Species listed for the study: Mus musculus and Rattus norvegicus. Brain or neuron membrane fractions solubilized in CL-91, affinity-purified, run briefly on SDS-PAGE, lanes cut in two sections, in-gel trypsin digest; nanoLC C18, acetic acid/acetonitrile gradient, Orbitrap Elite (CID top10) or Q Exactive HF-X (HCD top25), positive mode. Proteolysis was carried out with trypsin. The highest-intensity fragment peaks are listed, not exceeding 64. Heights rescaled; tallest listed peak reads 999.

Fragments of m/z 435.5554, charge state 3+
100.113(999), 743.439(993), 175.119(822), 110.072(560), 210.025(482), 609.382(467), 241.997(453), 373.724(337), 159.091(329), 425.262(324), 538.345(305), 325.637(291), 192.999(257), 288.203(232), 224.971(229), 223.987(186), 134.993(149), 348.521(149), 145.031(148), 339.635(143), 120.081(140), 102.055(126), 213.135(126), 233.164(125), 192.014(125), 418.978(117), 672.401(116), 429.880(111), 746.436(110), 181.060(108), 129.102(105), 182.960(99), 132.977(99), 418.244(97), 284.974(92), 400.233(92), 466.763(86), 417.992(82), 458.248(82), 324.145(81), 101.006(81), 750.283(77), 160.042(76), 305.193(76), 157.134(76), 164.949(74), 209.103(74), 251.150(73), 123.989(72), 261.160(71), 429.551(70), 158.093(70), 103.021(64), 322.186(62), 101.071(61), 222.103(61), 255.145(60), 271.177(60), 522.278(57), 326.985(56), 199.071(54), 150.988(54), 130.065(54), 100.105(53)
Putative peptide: QDEWHALHLR (0.99)
Mods: none
Formula: C58H85N19O16
Intensity explained: 41%
Backbone bonds with an ion: 7 of 9
Precursor neutral mass: 1303.644 Da
Order taken from the database: Q1-E3
Annotation: 101.071 a1; 102.055 immonium E; 110.072 immonium H; 158.093 y1-NH3; 159.091 immonium W; 175.119 y1; 213.135 y3 2+; 261.160 y4-NH3 2+; 271.177 y2-NH3; 288.203 y2; 305.193 y5 2+; 322.186 int. HAL; 339.635 b5-H2O 2+; 373.724 y6 2+; 425.262 y3; 429.551 prec-H2O 3+; 429.880 prec-NH3 3+; 458.248 y7-NH3 2+; 466.763 y7 2+; 522.278 y8-H2O 2+; 538.345 y4; 609.382 y5; 746.436 y6; 750.283 b6-NH3